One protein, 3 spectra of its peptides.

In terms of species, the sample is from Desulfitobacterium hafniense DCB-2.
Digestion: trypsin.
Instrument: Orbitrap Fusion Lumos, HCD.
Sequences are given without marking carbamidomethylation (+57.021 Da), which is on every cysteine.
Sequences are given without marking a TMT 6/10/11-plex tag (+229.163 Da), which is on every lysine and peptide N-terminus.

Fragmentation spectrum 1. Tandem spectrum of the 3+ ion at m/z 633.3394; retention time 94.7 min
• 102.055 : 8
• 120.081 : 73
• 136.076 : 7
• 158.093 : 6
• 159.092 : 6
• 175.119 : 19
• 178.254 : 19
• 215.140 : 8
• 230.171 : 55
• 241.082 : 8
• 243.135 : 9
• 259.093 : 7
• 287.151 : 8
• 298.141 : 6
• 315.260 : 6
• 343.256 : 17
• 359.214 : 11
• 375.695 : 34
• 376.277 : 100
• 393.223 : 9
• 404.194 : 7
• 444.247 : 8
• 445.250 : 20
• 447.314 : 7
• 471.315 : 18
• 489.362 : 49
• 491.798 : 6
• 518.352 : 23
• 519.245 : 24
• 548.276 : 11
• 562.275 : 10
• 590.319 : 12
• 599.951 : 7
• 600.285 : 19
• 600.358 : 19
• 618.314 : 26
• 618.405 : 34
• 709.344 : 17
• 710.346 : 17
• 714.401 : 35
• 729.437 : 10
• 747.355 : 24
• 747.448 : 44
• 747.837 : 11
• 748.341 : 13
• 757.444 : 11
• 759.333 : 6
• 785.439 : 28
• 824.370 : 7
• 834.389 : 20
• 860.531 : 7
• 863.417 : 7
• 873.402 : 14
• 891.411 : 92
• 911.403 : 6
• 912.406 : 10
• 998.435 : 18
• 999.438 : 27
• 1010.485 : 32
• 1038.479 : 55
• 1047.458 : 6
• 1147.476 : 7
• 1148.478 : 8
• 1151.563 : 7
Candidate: ECVESGFIEEIK
Conf.: very strong
Marked peaks:
- 102.055: imm(E)
- 120.081: imm(F)
- 215.140: int. IE-28
- 230.171: tag ion
- 241.082: int. EE-18
- 243.135: int. IE
- 259.093: int. EE
- 359.214: b1
- 376.277: y1
- 489.362: y2
- 519.245: b2
- 590.319: a3
- 618.314: b3
- 618.405: y3
- 729.437: y4-18
- 747.355: b4
- 747.448: y4
- 834.389: b5
- 860.531: y5
- 863.417: a6
- 873.402: b6-18
- 891.411: b6
- 1010.485: a7
- 1038.479: b7
- 1151.563: b8

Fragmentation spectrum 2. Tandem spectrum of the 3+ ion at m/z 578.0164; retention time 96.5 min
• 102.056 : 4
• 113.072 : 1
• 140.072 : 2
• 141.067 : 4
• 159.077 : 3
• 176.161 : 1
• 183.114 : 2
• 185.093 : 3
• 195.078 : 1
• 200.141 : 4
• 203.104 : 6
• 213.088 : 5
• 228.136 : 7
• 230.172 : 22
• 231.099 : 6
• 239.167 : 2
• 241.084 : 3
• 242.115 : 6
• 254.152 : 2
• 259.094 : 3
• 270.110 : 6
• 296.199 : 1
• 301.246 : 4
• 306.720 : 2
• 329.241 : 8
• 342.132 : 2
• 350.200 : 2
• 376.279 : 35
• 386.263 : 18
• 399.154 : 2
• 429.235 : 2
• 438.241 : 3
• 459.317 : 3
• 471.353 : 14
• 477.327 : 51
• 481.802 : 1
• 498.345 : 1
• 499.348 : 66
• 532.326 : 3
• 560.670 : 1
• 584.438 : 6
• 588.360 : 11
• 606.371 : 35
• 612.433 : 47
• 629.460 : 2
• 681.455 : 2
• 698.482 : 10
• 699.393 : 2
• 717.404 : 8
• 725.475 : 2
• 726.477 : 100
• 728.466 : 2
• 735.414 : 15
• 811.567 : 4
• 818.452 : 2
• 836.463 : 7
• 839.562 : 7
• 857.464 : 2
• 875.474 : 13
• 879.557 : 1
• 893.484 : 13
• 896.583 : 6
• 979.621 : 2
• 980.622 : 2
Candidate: VGLLNIGTEETK
Conf.: very strong
Marked peaks:
- 102.056: imm(E)
- 141.067: int. GT-18
- 159.077: int. GT
- 200.141: int. LN-28
- 203.104: int. TE-28
- 213.088: int. TE-18
- 228.136: int. LN
- 230.172: tag ion
- 231.099: int. TE
- 239.167: y2^2+
- 241.084: int. EE-18
- 259.094: int. EE
- 301.246: a1
- 329.241: b1
- 376.279: y1
- 386.263: b2
- 438.241: y6-18^2+
- 459.317: y2-18
- 471.353: a3
- 477.327: y2
- 499.348: b3
- 584.438: a4
- 588.360: y3-18
- 606.371: y3
- 612.433: b4
- 698.482: a5
- 717.404: y4-18
- 726.477: b5
- 735.414: y4
- 811.567: a6
- 818.452: y5-18
- 836.463: y5
- 839.562: b6
- 875.474: y6-18
- 879.557: b7-17
- 893.484: y6
- 896.583: b7
- 979.621: b8-18
- 980.622: b8-18 isotope

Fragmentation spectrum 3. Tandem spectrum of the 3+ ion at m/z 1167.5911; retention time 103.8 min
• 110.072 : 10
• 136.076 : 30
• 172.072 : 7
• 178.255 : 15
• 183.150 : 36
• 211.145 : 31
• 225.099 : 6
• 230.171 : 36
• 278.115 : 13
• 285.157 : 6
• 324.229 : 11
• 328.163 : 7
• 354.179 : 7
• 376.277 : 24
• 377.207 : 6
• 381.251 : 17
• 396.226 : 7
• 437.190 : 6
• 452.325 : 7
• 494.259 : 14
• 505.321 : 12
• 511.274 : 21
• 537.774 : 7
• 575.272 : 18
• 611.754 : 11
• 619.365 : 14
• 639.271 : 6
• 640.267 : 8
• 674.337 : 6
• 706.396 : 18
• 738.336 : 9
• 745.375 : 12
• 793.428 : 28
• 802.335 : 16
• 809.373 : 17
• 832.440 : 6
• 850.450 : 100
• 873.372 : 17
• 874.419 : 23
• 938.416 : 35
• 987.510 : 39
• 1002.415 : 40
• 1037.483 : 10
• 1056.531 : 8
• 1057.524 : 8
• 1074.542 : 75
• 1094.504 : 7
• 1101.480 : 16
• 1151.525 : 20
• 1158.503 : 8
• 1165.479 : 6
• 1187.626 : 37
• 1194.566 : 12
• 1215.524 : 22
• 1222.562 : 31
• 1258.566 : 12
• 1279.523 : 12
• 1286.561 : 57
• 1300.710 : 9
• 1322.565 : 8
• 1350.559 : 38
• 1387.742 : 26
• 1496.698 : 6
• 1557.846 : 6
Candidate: M(ox)M(ox)DYAEYGGAPLLGVNGISIISHGSSNEK
Conf.: very strong
Marked peaks:
- 110.072: imm(H)
- 136.076: imm(Y)
- 172.072: int. NG
- 183.150: int. PL-28
- 211.145: int. PL
- 225.099: int. SH
- 230.171: tag ion
- 278.115: int. YGG
- 285.157: int. NGI
- 324.229: int. PLL
- 328.163: int. GVNG
- 376.277: y1
- 377.207: b1
- 381.251: int. PLLG
- 494.259: y7^2+
- 505.321: y2
- 537.774: y8^2+
- 575.272: b3-64
- 619.365: y3
- 639.271: b3
- 706.396: y4
- 738.336: b4-64
- 793.428: y5
- 802.335: b4
- 809.373: b5-64
- 832.440: y6-18
- 850.450: y6
- 873.372: b5
- 938.416: b6-64
- 987.510: y7
- 1002.415: b6
- 1056.531: y8-18
- 1057.524: y8-17
- 1074.542: y8
- 1101.480: b7-64
- 1158.503: b8-64
- 1165.479: b7
- 1187.626: y9
- 1215.524: b9-64
- 1279.523: b9
- 1286.561: b10-64
- 1300.710: y10
- 1322.565: a10
- 1350.559: b10
- 1387.742: y11
- 1496.698: b12-64
- 1557.846: y13

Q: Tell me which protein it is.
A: Phosphate acyltransferase (plsX, B8FRS7).

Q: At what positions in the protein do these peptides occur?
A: VGLLNIGTEETK (173-184), MMDYAEYGGAPLLGVNGISIISHGSSNEK (273-301), ECVESGFIEEIK (312-323).

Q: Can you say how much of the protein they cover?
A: 53/334 residues (16%).